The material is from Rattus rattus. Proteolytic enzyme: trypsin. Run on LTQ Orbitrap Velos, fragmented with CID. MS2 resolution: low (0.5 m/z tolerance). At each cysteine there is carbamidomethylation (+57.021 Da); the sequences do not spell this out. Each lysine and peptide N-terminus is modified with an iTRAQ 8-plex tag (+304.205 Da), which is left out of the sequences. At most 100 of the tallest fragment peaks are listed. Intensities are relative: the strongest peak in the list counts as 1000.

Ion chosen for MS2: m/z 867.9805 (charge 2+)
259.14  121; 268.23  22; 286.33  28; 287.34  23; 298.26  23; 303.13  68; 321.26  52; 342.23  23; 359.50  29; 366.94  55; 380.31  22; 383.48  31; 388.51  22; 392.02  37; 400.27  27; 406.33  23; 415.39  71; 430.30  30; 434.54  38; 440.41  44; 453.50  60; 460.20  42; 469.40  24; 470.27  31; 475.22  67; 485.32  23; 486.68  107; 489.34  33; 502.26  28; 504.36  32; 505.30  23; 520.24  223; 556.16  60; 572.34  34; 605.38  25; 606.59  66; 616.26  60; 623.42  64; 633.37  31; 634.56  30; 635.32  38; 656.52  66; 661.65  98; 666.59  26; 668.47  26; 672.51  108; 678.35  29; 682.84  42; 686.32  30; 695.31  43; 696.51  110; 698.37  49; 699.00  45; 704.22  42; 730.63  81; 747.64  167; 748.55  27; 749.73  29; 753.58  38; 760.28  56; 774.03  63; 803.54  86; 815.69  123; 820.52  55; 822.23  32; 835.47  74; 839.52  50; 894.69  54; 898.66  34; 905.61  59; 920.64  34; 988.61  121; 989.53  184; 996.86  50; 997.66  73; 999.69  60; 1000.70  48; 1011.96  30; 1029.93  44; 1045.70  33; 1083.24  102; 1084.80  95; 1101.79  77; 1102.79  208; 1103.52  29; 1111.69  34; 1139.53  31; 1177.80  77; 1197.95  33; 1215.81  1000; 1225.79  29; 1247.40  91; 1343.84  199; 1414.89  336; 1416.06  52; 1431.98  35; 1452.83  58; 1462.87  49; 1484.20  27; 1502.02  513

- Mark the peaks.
  b8 at 1215.81 | b11 at 1502.02 | b10 at 1414.89 | y5 at 520.24 | b7 at 1102.79 | b9 at 1343.84 | b6 at 989.53 | b4 at 747.64 | y9 at 988.61 | b7-H2O at 1084.80 | y10 at 1101.79 | a3 at 606.59 | b10 isotope at 1416.06 | y3 at 321.26 | y6 at 633.37 | b4 isotope at 748.55 | b1 at 406.33

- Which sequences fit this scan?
  1. TDLLNQLIQASQS, 99%

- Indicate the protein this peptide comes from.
  Receptor-interacting serine/threonine-protein kinase 1 (Ripk1, A6J7H3, Rattus norvegicus), residues 646 to 658.

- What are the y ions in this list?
  y3, y5, y6, y9 and y10.

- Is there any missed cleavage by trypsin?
  Missed cleavages: none.

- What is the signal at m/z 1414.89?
  m/z 1414.89 is labelled b10, which refers to the first 10 residues (TDLLNQLIQA), charge 1+.